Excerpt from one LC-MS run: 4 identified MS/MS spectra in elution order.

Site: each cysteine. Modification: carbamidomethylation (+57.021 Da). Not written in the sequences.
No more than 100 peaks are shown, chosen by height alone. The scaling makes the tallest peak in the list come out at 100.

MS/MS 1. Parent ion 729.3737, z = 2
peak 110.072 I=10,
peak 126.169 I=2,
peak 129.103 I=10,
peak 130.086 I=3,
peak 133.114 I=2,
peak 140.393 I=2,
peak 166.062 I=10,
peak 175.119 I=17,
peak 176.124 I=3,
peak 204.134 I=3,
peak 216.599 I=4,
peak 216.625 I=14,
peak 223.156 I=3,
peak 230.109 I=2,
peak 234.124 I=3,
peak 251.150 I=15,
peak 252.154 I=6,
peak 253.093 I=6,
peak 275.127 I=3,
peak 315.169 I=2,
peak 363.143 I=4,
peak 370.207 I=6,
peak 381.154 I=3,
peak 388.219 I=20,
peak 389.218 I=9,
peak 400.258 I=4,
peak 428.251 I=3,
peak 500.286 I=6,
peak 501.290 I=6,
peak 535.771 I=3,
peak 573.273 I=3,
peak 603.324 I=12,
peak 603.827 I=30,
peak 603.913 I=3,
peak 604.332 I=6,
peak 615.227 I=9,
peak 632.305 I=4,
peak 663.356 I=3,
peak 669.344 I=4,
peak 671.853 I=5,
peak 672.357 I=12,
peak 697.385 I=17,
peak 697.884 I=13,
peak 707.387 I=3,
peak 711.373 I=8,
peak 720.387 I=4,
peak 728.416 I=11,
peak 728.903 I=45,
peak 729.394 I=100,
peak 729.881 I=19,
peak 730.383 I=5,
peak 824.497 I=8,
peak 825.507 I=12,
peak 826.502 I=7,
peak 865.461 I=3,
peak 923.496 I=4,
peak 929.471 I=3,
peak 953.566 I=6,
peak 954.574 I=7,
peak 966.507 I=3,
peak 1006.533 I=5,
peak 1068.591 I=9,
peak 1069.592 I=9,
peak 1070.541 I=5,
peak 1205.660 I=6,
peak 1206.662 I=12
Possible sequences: {"KGEITGTVHM[+15.9949]PSGK": 0.90}
Calculated mass: 1456.7344 Da
Protein: Filamin-B (Flnb, Q80X90)
Location: 1757-1770
Species: Mus musculus
Observed mass: 1456.733 Da
Order not fixed by the main ion series: K1-E3, T5-H9, P11-S12, G13-K14
Fragment annotation: y_4 = 388.219, y_1-H2O = 129.103, immonium H = 110.072, y_4 isotope = 389.218, y_4-H2O = 370.207, b_10-CH4SO = 1006.533, b_10 = 1070.541, a_4 = 400.258, b_9 = 923.496, b_4 = 428.251, b_10 2+ = 535.771, y_2 = 204.134, y_7-CH4SO = 707.387, y_10-CH4SO = 966.507, y_1-NH3 = 130.086, y_9-CH4SO = 865.461, b_3 = 315.169

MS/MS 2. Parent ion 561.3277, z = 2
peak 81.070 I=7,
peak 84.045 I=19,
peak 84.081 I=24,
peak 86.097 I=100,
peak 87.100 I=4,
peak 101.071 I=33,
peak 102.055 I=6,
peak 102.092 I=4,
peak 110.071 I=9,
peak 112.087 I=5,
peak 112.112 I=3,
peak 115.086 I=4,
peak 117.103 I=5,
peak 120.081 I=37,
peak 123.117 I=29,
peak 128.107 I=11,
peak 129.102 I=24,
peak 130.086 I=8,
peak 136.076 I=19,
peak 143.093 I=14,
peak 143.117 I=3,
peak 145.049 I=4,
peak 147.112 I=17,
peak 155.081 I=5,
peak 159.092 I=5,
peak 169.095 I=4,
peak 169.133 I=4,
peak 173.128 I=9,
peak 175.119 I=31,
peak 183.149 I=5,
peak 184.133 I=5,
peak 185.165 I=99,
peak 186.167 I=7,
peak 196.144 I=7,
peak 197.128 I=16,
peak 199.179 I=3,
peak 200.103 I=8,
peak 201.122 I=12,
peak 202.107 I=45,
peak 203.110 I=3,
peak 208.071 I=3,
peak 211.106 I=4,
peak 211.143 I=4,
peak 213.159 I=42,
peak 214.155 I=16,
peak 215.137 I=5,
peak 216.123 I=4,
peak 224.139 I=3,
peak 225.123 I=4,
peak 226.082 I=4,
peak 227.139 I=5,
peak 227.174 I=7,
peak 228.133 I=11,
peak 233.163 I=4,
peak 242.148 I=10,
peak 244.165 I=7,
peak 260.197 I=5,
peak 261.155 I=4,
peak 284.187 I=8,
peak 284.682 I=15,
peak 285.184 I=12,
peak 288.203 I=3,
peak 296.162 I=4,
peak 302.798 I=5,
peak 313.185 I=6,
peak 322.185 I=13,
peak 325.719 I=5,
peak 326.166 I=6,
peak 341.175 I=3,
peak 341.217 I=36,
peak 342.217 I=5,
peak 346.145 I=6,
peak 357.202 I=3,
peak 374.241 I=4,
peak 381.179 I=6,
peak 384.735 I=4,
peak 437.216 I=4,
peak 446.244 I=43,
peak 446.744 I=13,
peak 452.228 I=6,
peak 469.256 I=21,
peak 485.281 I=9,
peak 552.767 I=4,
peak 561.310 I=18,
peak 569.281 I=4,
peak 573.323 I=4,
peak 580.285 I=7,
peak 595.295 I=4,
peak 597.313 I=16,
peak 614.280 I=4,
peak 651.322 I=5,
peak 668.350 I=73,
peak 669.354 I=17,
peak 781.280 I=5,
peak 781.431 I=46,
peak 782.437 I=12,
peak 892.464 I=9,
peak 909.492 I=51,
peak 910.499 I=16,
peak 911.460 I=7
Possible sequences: {"LVQIAQFFR": 0.99}
Calculated mass: 1120.6393 Da
Protein: Cytosolic endo-beta-N-acetylglucosaminidase (Engase, Q8BX80)
Location: 212-220
Species: Mus musculus
Observed mass: 1120.641 Da
Order not fixed by the main ion series: L1-V2
Fragment annotation: immonium L/I = 86.097, a_2 = 185.165, y_5 = 668.350, y_7 = 909.492, y_6 = 781.431, b_2 = 213.159, immonium F = 120.081, b_3 = 341.217, immonium Q = 101.071, y_1 = 175.119, y_3 = 469.256, immonium Q-NH3 = 84.045, y_5 isotope = 669.354, internal QI-CO = 214.155, y_4 = 597.313, y_7 isotope = 910.499, y_2 = 322.185, y_6 isotope = 782.437, internal VQ = 228.133, internal QI = 242.148, y_7-NH3 = 892.464, internal AQ = 200.103, y_4-NH3 = 580.285, a_2 isotope = 186.167, internal QIA = 313.185, y_3-NH3 = 452.228, y_5-NH3 2+ = 326.166, y_5-NH3 = 651.322, immonium R-NH3 = 112.087, immonium L/I isotope = 87.100

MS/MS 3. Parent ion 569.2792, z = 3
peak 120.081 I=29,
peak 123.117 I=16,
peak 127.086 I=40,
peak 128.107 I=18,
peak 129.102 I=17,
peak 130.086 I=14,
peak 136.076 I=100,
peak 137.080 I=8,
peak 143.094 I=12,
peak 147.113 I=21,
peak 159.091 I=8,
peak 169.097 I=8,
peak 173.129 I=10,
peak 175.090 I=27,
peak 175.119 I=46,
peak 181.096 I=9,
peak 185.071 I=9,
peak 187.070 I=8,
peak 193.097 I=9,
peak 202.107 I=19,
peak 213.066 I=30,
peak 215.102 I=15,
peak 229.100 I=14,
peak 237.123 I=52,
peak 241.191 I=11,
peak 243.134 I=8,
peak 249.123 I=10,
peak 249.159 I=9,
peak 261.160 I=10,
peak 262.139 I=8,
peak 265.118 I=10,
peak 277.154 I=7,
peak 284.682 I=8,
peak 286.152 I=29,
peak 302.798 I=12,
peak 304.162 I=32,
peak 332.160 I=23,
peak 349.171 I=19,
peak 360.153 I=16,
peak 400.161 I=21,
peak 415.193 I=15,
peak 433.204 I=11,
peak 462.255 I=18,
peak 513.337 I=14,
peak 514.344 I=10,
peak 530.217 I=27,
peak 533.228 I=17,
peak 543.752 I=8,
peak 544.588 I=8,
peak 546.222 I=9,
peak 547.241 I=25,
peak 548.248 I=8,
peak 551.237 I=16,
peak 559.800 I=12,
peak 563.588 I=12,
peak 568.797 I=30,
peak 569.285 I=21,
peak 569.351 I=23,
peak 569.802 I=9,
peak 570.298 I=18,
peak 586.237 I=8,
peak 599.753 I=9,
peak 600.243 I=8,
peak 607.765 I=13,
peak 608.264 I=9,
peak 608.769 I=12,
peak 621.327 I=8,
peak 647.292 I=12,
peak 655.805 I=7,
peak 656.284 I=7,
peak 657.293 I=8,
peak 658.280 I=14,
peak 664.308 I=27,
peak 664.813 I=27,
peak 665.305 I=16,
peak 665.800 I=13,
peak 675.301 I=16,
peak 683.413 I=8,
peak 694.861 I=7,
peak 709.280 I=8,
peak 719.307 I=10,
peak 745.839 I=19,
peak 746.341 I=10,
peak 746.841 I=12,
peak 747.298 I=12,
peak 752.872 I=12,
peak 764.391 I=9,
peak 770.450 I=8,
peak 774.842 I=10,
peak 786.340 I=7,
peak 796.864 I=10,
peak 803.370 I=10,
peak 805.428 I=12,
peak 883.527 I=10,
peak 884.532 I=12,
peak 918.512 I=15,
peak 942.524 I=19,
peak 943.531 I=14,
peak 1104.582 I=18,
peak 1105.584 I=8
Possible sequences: {"AMDFHWIETILSDK": 0.99}
Calculated mass: 1704.8181 Da
Protein: CMP-N-acetylneuraminate-beta-galactosamide-alpha-2,3-sialyltransferase 4 (St3gal4, Q91Y74)
Location: 194-207
Species: Mus musculus
Observed mass: 1704.816 Da
Order not fixed by the main ion series: A1-D3, E8-I10
Fragment annotation: immonium F = 120.081, y_3 2+ = 175.090, y_1 = 147.113, y_3 = 349.171, y_9 = 1104.582, y_4 = 462.255, y_1-H2O = 129.102, y_8 = 918.512, y_1-NH3 = 130.086, y_7 = 805.428, b_2-H2O = 185.071, y_10 2+ = 621.327, immonium W = 159.091, y_2 = 262.139, y_9 isotope = 1105.584, y_11 2+ = 694.861

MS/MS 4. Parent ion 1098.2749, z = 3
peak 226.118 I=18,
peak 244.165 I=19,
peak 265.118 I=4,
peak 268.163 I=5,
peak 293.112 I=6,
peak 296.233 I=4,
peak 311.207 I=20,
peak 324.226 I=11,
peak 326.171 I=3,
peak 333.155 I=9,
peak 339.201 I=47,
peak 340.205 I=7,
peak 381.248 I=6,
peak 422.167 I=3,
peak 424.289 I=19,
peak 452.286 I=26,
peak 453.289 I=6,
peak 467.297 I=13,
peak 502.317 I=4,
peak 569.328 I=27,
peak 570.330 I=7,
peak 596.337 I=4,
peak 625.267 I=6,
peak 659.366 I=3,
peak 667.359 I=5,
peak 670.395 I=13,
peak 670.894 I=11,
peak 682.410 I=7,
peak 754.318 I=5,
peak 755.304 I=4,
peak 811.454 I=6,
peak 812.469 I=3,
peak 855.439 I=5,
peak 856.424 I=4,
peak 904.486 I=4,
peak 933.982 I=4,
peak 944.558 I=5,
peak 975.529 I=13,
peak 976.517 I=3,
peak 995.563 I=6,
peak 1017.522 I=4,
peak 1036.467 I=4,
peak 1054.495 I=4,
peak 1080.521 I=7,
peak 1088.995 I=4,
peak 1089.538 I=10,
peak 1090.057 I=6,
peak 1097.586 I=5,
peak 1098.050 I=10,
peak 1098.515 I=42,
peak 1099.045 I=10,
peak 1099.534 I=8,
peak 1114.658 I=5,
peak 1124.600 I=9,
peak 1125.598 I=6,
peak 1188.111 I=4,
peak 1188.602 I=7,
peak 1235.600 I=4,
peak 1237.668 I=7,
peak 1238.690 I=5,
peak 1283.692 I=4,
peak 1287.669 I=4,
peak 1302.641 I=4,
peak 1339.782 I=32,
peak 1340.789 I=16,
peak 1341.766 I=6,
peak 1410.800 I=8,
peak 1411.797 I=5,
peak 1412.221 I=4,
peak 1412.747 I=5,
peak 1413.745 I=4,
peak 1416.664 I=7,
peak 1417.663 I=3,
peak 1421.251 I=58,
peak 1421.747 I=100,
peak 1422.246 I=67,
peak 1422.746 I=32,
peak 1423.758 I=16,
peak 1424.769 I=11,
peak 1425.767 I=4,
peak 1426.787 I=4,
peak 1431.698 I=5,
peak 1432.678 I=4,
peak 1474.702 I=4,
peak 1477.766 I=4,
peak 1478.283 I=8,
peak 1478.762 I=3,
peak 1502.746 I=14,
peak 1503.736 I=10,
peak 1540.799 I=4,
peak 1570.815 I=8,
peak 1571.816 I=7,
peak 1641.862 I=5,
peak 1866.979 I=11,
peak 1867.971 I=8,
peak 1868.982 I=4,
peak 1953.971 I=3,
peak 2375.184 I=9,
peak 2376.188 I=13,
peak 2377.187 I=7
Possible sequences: {"GAPIIPVAAKPGGPEAPETEAPQGISELIELLK": 0.90}
Calculated mass: 3291.7966 Da
Protein: Selenocysteine-specific elongation factor (Eefsec, Q9JHW4)
Location: 164-196
Species: Mus musculus
Observed mass: 3291.803 Da
Order not fixed by the main ion series: G1-P3, P6-A8, A9-K10, P11-A16, P17-E20, P22-Q23, G24-I25, S26-I29, E30-K33
Fragment annotation: y_28 2+ isotope = 1421.747, y_28 2+ 2nd isotope = 1422.246, y_28 2+ = 1421.251, b_4 = 339.201, y_12 = 1339.782, y_28 2+ 3rd isotope = 1422.746, b_5 = 452.286, a_4 = 311.207, a_5 = 424.289, b_3 = 226.118, y_12 isotope = 1340.789, internal PVAAK = 467.297, y_23 isotope = 2376.188, y_12 2+ = 670.395, y_17 = 1866.979, y_12 2+ isotope = 670.894, internal PII = 324.226, y_23 = 2375.184, y_17 isotope = 1867.971, y_13 = 1410.800, y_23 2+ isotope = 1188.602, b_4 isotope = 340.205, y_23 2nd isotope = 2377.187, b_5 isotope = 453.289, internal IPVA = 381.248, b_23 2+ = 1090.057, y_8 = 944.558, y_10 = 1114.658, y_13 isotope = 1411.797, internal PVA = 268.163, y_28-NH3 2+ = 1412.747, b_22-NH3 2+ = 1017.522, y_4 = 502.317, y_25 2+ = 1287.669, y_23 2+ = 1188.111, y_17 2+ = 933.982, y_17 2nd isotope = 1868.982
Probable second peptide in the scan: EYFGQFGEIEAIELPIDPK, 2+, precursor 1098.05. Ions: y_2 = 244.165, b_2 = 293.112, y_5 = 569.328, y_6 = 682.410, y_7 = 811.454, y_9 = 995.563, y_13 = 1423.758, y_14 = 1570.815

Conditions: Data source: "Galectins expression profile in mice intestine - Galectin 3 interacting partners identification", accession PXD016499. The sample was sourced from Mus musculus. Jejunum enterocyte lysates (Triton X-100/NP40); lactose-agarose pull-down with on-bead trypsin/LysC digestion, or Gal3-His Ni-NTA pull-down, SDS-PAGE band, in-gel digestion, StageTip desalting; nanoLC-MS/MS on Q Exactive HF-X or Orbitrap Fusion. Experimental condition: strain: C57BL/6; material: jejunum enterocytes. Protease: trypsin. Fragmented by HCD.